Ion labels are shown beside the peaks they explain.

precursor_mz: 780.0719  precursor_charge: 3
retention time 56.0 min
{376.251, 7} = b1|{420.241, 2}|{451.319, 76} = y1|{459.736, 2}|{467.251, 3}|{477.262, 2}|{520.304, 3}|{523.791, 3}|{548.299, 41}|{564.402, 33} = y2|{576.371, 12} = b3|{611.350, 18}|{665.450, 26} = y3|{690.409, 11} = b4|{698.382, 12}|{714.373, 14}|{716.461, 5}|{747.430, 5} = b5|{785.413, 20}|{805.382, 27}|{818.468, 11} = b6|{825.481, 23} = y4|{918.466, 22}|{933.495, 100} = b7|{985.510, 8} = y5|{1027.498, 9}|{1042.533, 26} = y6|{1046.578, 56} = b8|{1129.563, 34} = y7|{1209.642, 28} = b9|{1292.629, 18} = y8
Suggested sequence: [+304.2071]-ASLNGADIYSGC[+57.0215]C[+57.0215]TLK[+304.2071] (prob. 99%)
Modified residues: a TMTpro tag on the N-terminus, carbamidomethylation on C12, carbamidomethylation on C13 and a TMTpro tag on K16; Share of listed intensity explained: 72%; Taxon: Homo sapiens; Precursor neutral mass: 2337.194 Da

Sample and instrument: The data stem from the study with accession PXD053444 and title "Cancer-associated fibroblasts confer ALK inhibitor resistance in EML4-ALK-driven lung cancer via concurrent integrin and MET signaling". The origin of the sample is Homo sapiens. Digestion enzyme: trypsin. What were the spectra measured on? Q Exactive.